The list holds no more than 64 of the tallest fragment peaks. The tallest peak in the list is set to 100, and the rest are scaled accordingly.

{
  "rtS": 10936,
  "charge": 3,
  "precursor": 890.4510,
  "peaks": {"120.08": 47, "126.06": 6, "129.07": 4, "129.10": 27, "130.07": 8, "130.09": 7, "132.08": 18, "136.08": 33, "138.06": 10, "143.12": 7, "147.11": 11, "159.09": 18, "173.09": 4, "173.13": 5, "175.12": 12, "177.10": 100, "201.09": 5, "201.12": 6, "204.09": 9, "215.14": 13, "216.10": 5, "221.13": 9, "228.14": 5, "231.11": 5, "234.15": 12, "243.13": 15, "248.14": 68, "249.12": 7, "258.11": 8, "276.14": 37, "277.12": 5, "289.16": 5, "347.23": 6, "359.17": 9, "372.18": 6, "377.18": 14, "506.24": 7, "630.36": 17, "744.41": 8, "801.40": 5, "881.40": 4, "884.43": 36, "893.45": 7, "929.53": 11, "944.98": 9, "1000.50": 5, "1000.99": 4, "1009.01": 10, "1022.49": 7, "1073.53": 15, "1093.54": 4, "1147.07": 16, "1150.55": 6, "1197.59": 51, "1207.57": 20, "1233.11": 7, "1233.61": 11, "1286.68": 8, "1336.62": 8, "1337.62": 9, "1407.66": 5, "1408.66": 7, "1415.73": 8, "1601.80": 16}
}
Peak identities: 147.11 (y1 +K) | 234.15 (y2 +S) | 347.23 (y3 +L) | 630.36 (y5 +PW) | 744.41 (y6 +N) | 929.53 (y8 +GK) | 1286.68 (y11 +DEL) | 1415.73 (y12 +E) | 1601.80 (y13 +W) | 801.40 (y13^2+) | 944.98 (y16^2+ +STV) | 1009.01 (y17^2+ +Q) | 1073.53 (y18^2+ +E) | 1147.07 (y19^2+ +F) | 1197.59 (y20^2+ +T) | 1233.11 (y21^2+ +A) | 276.14 (b2 +[+57.0215]-FA) | 377.18 (b3 +T) | 129.10 (y1-18) | 130.09 (y1-17) | 1000.50 (y17-17^2+) | 359.17 (b3-18) | 506.24 (b4-18) | 177.10 (a1) | 248.14 (a2) | 884.43 (precursor-18^3+) | 173.09 (internal AT) | 173.13 (internal TV-28) | 201.12 (internal TV) | 215.14 (internal EL-28) | 216.10 (internal QS) | 221.13 (internal TF-28) | 231.11 (internal TF-18) | 243.13 (internal EL) | 249.12 (internal TF) | 258.11 (internal EQ) | 277.12 (internal FE) | 120.08 (imm. F) | 159.09 (imm. W) | 1233.61 (y21^2+ isotope)
Best match: [+57.0215]-FATFEQSTVWEDELGKNPWLSK
Probability: 80%

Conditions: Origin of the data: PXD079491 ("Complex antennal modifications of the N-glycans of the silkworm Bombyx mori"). organism=Bombyx mori. Conditions of this sample: extract: HILIC glycopeptide enrichment, trypsin in-solution digest. Proteolysis: trypsin. Measured on Q Exactive HF (HCD).